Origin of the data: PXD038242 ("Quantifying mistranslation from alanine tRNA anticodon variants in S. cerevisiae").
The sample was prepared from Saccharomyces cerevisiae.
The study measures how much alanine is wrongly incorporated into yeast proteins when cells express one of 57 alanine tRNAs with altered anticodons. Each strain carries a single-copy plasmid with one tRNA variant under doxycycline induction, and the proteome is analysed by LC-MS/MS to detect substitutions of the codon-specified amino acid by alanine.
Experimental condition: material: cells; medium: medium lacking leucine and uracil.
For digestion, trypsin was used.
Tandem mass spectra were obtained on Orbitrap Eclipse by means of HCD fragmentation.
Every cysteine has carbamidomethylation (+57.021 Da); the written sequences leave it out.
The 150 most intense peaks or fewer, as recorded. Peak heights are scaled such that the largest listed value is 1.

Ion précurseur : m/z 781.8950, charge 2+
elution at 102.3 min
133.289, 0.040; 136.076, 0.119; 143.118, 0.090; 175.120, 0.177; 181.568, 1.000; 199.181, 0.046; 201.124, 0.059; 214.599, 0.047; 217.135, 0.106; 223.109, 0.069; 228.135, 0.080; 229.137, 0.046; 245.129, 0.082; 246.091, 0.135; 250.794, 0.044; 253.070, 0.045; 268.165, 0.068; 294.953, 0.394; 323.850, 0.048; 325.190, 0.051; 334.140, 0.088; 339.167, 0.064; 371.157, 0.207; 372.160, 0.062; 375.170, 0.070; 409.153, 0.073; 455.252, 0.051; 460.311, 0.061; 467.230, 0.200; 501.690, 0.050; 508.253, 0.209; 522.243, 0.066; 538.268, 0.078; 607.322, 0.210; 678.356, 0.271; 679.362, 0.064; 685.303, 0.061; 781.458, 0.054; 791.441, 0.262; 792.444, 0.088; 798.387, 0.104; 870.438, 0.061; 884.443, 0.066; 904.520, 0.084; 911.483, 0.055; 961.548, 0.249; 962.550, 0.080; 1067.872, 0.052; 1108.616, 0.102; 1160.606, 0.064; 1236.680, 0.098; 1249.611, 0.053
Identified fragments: imm Y (136.076) | imm K(ac) (143.118) | y2 (223.109) | b3 (375.170) | y4 (467.230) | b4 (522.243) | y5 (538.268) | b5 (685.303) | b6 (798.387)
Possible identities:
- M[+15.9949]GK[+42.0106]FYIINAPFGF | 90%
Molecular formula: C77H107N15O18S
Theoretical neutral mass: 1561.7639 Da
Mass error: +7.4 ppm
Backbone bonds with an ion: 7 of 12
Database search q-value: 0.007
Protein's organism: Saccharomyces cerevisiae
Precursor neutral mass: 1561.775 Da
Specificity: one end was not made by the enzyme